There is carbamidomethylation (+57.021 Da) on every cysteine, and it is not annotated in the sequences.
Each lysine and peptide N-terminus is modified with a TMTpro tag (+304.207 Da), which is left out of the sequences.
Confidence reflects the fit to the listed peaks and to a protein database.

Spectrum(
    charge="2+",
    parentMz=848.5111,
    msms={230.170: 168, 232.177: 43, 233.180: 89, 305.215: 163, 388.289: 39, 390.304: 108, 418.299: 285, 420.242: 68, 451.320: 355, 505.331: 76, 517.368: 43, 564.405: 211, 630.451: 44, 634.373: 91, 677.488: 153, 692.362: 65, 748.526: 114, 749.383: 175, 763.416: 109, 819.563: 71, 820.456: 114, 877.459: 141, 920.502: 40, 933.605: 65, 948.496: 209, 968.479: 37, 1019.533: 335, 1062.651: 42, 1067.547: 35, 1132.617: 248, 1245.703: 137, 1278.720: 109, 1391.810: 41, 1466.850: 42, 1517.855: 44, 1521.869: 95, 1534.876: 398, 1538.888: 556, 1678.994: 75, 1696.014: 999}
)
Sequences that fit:
1. LSEENAALLK (0.99)
Modified residues: only the fixed ones; Molecular formula: C63[13C]14H132N14[15N]4O23; Calculated monoisotopic mass: 1695.0064 Da; Mass error: +0.7 ppm; Intensity explained: 65%; Bond coverage: 9 of 9; Source protein: CAP-Gly domain-containing linker protein 1 isoform X1 (CLIP1, A0A9F5INY3); Residues: 1258-1267; Protein's organism: Python bivittatus; Observed mass: 1695.008 Da; Residues whose order the peaks leave open: none
Ion assignments: 451.320 (y1) | 564.405 (y2) | 677.488 (y3) | 748.526 (y4) | 819.563 (y5) | 933.605 (y6) | 1062.651 (y7) | 1278.720 (y9) | 418.299 (b1) | 505.331 (b2) | 634.373 (b3) | 763.416 (b4) | 877.459 (b5) | 948.496 (b6) | 1019.533 (b7) | 1132.617 (b8) | 1245.703 (b9) | 390.304 (a1) | 920.502 (a6) | 1696.014 (prec) | 305.215 (whole tag)

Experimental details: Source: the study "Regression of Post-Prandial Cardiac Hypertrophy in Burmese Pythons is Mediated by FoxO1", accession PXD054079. The sample comes from Python bivittatus. Ventricle lysed in SDS buffer, reduced/alkylated, SP3 digestion with Lys-C/trypsin, TMTpro 16-plex labelling, high-pH reversed-phase fractionation into 12 fractions, nano C18 LC on Q Exactive HF-X, HCD MS2 data-dependent top-15. Conditions of this sample: material: heart ventricle tissue; mixed: pooled feeding timepoints (TMT multiplex). Protein cleavage by trypsin. Measured on Q Exactive HF-X. These are deconvoluted peaks, so an ion of higher charge, the precursor included, can appear at its 1+ m/z.